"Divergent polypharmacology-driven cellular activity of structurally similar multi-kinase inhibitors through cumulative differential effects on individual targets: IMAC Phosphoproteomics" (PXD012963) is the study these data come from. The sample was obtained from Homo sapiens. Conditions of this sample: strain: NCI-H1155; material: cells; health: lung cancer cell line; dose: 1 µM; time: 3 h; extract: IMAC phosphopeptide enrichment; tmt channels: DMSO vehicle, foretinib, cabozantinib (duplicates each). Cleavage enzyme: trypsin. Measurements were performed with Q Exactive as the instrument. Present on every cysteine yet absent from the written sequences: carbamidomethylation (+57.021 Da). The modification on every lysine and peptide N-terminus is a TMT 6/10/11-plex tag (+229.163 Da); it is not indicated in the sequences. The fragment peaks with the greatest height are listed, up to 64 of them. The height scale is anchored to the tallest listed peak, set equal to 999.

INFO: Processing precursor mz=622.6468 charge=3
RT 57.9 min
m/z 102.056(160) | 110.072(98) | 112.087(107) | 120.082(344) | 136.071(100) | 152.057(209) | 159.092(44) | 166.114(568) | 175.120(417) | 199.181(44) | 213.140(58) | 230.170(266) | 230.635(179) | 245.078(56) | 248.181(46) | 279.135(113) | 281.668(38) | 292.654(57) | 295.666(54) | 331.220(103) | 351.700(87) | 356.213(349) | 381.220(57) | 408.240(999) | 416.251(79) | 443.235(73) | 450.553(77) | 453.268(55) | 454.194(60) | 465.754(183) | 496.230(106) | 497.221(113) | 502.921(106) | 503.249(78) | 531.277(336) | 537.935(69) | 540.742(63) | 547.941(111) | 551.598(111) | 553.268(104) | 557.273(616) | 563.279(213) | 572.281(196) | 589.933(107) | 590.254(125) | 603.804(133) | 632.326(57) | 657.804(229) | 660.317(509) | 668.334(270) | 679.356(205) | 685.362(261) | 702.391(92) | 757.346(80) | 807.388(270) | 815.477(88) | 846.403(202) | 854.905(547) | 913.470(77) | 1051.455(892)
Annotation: y1 +R = 175.120 | y2 +R = 331.220 | y2^2+ = 166.114 | y3^2+ +E = 230.635 | y5 +LE = 702.391 | y5^2+ = 351.700 | y6 +I = 815.477 | y6^2+ = 408.240 | y7^2+ +D = 465.754 | y9^2+ +FE = 603.804 | y10^2+ +E = 668.334 | b1 +W = 416.251 | b2 +D = 531.277 | b3 +E = 660.317 | b4 +F = 807.388 | b6 +ED = 1051.455 | b11^2+ = 846.403 | y3-17 = 443.235 | y4-17 = 572.281 | y5-17 = 685.362 | y7-17 = 913.470 | a3 = 632.326 | DE internal = 245.078 | E immonium = 102.056 | R-17 immonium = 112.087 | F immonium = 120.082 | W immonium = 159.092 | tag ion = 230.170
Shortlist:
1. WDEFEDILEERR: 99%
Molecular formula: C80[13C]4H125N20[15N]O27; Precursor error: +1.5 ppm; Explained intensity: 62%; Backbone bonds with an ion: 10 of 11; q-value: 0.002; Precursor neutral mass: 1864.919 Da; Residues the ladder does not order: L8-E9